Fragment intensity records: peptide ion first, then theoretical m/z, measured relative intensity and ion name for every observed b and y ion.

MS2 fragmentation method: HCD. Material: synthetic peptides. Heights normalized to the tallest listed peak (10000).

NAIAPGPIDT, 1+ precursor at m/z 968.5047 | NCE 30
productMz 186.0873 relInt 800 ion b(2)+ | productMz 299.1714 relInt 1700 ion b(3)+
productMz 370.2085 relInt 500 ion b(4)+ | productMz 445.2293 relInt 1700 ion y(4)+
productMz 502.2508 relInt 700 ion y(5)+ | productMz 599.3035 relInt 10000 ion y(6)+
productMz 670.3406 relInt 2200 ion y(7)+

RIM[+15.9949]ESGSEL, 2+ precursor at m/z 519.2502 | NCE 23
productMz 132.1019 relInt 3999 ion y(1)+ | productMz 261.1445 relInt 700 ion y(2)+
productMz 270.1924 relInt 100 ion b(2)+ | productMz 317.1549 relInt 100 ion b(5)++
productMz 345.6656 relInt 100 ion b(6)++ | productMz 348.1765 relInt 300 ion y(3)+
productMz 389.1816 relInt 700 ion b(7)++ | productMz 405.1980 relInt 100 ion y(4)+
productMz 417.2278 relInt 600 ion b(3)+ | productMz 453.7029 relInt 800 ion b(8)++
productMz 492.2300 relInt 300 ion y(5)+ | productMz 546.2704 relInt 700 ion b(4)+
productMz 621.2726 relInt 200 ion y(6)+ | productMz 633.3025 relInt 900 ion b(5)+
productMz 690.3239 relInt 2800 ion b(6)+ | productMz 777.3560 relInt 4299 ion b(7)+
productMz 906.3986 relInt 10000 ion b(8)+

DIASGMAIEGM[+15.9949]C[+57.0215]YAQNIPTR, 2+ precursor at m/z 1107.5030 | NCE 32
productMz 175.1190 relInt 900 ion y(1)+ | productMz 229.1183 relInt 1100 ion b(2)+
productMz 276.1666 relInt 200 ion y(2)+ | productMz 300.1554 relInt 1100 ion b(3)+
productMz 373.2194 relInt 10000 ion y(3)+ | productMz 387.1874 relInt 300 ion b(4)+
productMz 444.2089 relInt 500 ion b(5)+ | productMz 486.3035 relInt 1100 ion y(4)+
productMz 575.2494 relInt 1100 ion b(6)+ | productMz 600.3464 relInt 1200 ion y(5)+
productMz 646.2865 relInt 2000 ion b(7)+ | productMz 728.4050 relInt 1300 ion y(6)+
productMz 759.3705 relInt 300 ion b(8)+ | productMz 799.4421 relInt 1400 ion y(7)+
productMz 888.4131 relInt 100 ion b(9)+ | productMz 962.5054 relInt 700 ion y(8)+
productMz 1092.4700 relInt 100 ion b(11)+ | productMz 1122.5360 relInt 1000 ion y(9)+
productMz 1269.5714 relInt 300 ion y(10)+ | productMz 1326.5929 relInt 1100 ion y(11)+
productMz 1455.6355 relInt 1000 ion y(12)+ | productMz 1568.7196 relInt 200 ion y(13)+

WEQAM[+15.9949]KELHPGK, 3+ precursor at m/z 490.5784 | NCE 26
productMz 147.1128 relInt 513 ion y(1)+ | productMz 204.1343 relInt 513 ion y(2)+
productMz 276.1686 relInt 769 ion y(5)++ | productMz 301.1870 relInt 7437 ion y(3)+
productMz 316.1292 relInt 2307 ion b(2)+ | productMz 438.2459 relInt 1025 ion y(4)+
productMz 444.1878 relInt 513 ion b(3)+ | productMz 478.2551 relInt 513 ion y(8)++
productMz 513.7737 relInt 2051 ion y(9)++ | productMz 551.3300 relInt 769 ion y(5)+
productMz 577.8030 relInt 7690 ion y(10)++ | productMz 585.2740 relInt 1538 ion b(9)++
productMz 642.3243 relInt 10000 ion y(11)++ | productMz 662.3112 relInt 513 ion b(11)++
productMz 680.3726 relInt 769 ion y(6)+

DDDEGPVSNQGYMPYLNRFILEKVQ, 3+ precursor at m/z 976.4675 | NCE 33
productMz 147.0764 relInt 5801 ion y(1)+ | productMz 231.0612 relInt 7700 ion b(2)+
productMz 246.1448 relInt 6001 ion y(2)+ | productMz 346.0881 relInt 10000 ion b(3)+
productMz 374.2398 relInt 7402 ion y(3)+ | productMz 475.1307 relInt 1400 ion b(4)+
productMz 503.2824 relInt 3601 ion y(4)+ | productMz 516.8137 relInt 300 ion y(8)++
productMz 532.1522 relInt 2100 ion b(5)+ | productMz 573.8351 relInt 1600 ion y(9)++
productMz 616.3665 relInt 2400 ion y(5)+ | productMz 629.2050 relInt 1600 ion b(6)+
productMz 630.3771 relInt 800 ion y(10)++ | productMz 711.9088 relInt 300 ion y(11)++
productMz 728.2733 relInt 1500 ion b(7)+ | productMz 729.4505 relInt 300 ion y(6)+
productMz 760.4352 relInt 7100 ion y(12)++ | productMz 815.3054 relInt 500 ion b(8)+
productMz 825.9554 relInt 3101 ion y(13)++ | productMz 876.5189 relInt 500 ion y(7)+
productMz 907.4871 relInt 700 ion y(14)++ | productMz 929.3483 relInt 200 ion b(9)+
productMz 935.9979 relInt 3701 ion y(15)++ | productMz 1000.0271 relInt 1100 ion y(16)++
productMz 1032.6200 relInt 400 ion y(8)+ | productMz 1057.0486 relInt 1400 ion y(17)++
productMz 1100.5646 relInt 4399 ion y(18)++ | productMz 1146.6630 relInt 2200 ion y(9)+
productMz 1150.0988 relInt 400 ion y(19)++ | productMz 1198.6252 relInt 1300 ion y(20)++
productMz 1227.1360 relInt 1000 ion y(21)++ | productMz 1259.7471 relInt 300 ion y(10)+

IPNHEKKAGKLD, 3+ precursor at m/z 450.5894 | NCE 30
productMz 134.0448 relInt 300 ion y(1)+ | productMz 211.1441 relInt 100 ion b(2)+
productMz 247.1288 relInt 300 ion y(2)+ | productMz 316.1923 relInt 200 ion y(6)++
productMz 380.2398 relInt 600 ion y(7)++ | productMz 432.2453 relInt 400 ion y(4)+
productMz 503.2824 relInt 700 ion y(5)+ | productMz 513.2905 relInt 1899 ion y(9)++
productMz 552.3196 relInt 1801 ion b(10)++ | productMz 570.3120 relInt 2100 ion y(10)++
productMz 591.2885 relInt 100 ion b(5)+ | productMz 618.8384 relInt 10000 ion y(11)++
productMz 631.3774 relInt 400 ion y(6)+ | productMz 759.4723 relInt 400 ion y(7)+
productMz 888.5149 relInt 400 ion y(8)+ | productMz 1025.5739 relInt 300 ion y(9)+